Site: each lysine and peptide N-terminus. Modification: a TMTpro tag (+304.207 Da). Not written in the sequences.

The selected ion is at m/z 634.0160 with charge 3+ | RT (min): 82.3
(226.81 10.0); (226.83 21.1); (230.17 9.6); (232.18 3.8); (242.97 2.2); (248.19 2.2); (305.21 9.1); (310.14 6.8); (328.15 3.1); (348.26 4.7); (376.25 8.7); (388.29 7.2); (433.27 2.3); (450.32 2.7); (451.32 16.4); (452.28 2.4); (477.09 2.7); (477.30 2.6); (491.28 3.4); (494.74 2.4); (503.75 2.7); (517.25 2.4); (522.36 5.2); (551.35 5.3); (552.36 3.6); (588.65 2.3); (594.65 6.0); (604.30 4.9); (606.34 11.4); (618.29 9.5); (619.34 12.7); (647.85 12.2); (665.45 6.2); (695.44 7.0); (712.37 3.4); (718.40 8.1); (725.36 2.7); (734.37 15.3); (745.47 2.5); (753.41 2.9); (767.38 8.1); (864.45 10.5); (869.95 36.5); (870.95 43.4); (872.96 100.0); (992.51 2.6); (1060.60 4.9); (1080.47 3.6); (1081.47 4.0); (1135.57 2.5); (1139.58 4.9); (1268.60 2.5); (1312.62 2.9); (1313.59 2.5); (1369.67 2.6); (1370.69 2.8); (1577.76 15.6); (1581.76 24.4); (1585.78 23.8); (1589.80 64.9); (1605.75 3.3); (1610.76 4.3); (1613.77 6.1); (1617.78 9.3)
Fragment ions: y1 at 451.32, y2 at 552.36, y3 at 665.45, y6 at 1060.60, y8++ at 647.85, y9++ at 712.37, b1 at 376.25, b2 at 477.30, b3 at 606.34, b4 at 753.41, a1 at 348.26, cleaved tag at 305.21
Best match: ATEFSPFELTK, carrying a sodium ion in place of a proton (+21.982 Da) at an undetermined site 0.40; alternatively anything else 0.60
Precursor neutral mass: 1899.026 Da

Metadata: The digest was prepared with trypsin. Instrument for these spectra: Orbitrap Fusion Lumos.